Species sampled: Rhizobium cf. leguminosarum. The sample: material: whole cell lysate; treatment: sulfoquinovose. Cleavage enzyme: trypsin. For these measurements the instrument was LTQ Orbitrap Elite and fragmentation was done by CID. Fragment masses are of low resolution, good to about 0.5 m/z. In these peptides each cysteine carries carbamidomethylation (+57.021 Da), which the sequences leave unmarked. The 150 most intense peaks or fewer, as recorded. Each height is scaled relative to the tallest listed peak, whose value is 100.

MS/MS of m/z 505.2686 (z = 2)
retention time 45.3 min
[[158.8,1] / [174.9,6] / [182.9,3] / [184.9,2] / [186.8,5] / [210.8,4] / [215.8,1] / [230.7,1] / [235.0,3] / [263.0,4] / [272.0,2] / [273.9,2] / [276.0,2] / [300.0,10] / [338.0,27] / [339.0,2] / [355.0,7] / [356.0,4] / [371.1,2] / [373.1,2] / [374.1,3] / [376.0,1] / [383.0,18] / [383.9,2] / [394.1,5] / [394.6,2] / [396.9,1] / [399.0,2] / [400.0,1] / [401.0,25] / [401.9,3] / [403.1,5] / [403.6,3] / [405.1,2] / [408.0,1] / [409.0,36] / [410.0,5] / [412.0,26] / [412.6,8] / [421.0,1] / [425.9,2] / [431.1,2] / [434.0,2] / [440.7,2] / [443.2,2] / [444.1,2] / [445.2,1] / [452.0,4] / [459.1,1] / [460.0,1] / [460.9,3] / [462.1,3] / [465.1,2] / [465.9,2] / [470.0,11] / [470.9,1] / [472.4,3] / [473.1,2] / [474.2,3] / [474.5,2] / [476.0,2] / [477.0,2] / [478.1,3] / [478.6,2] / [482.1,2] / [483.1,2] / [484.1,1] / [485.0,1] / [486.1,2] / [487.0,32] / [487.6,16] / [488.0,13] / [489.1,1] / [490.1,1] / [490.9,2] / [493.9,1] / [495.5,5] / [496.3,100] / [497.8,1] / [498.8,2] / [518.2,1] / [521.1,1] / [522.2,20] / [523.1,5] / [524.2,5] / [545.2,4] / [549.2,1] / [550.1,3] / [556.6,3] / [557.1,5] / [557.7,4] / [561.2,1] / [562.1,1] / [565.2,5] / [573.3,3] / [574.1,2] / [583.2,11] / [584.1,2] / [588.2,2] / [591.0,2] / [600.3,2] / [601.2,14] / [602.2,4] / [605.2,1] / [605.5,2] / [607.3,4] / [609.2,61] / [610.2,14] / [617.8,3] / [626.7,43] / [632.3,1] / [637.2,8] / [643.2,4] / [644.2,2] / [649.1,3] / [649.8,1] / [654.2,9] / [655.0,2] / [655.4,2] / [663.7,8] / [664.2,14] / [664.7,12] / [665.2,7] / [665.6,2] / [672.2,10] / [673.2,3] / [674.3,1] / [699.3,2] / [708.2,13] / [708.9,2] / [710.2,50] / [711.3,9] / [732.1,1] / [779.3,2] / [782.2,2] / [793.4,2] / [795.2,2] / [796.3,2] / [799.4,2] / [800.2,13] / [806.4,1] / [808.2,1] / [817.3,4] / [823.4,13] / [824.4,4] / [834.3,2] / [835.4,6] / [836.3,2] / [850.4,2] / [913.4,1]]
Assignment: ADLTSIAYR
ID confidence: 0.99
Share of listed intensity explained: 54%
Bonds covered: 7 of 8
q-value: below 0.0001
Observed mass: 1008.523 Da
Stretches of unproven order: A1-D2
Annotated peaks: 186.8 -> b(2); 300.0 -> b(3); 338.0 -> y(2); 373.1 -> a(4); 383.0 -> b(4)-H2O; 383.9 -> b(4)-H2O 13C; 401.0 -> b(4); 401.9 -> b(4) 13C; 409.0 -> y(3); 410.0 -> y(3) 13C; 412.0 -> y(7)(2+); 470.0 -> b(5)-H2O; 470.9 -> b(5)-H2O 13C; 496.3 -> p-H2O(2+); 522.2 -> y(4); 523.1 -> y(4) 13C; 583.2 -> b(6)-H2O; 584.1 -> b(6)-H2O 13C; 601.2 -> b(6); 602.2 -> b(6) 13C; 609.2 -> y(5); 610.2 -> y(5) 13C; 654.2 -> b(7)-H2O; 672.2 -> b(7); 673.2 -> b(7) 13C; 710.2 -> y(6); 711.3 -> y(6) 13C; 817.3 -> b(8)-H2O; 823.4 -> y(7); 824.4 -> y(7) 13C; 835.4 -> b(8); 836.3 -> b(8) 13C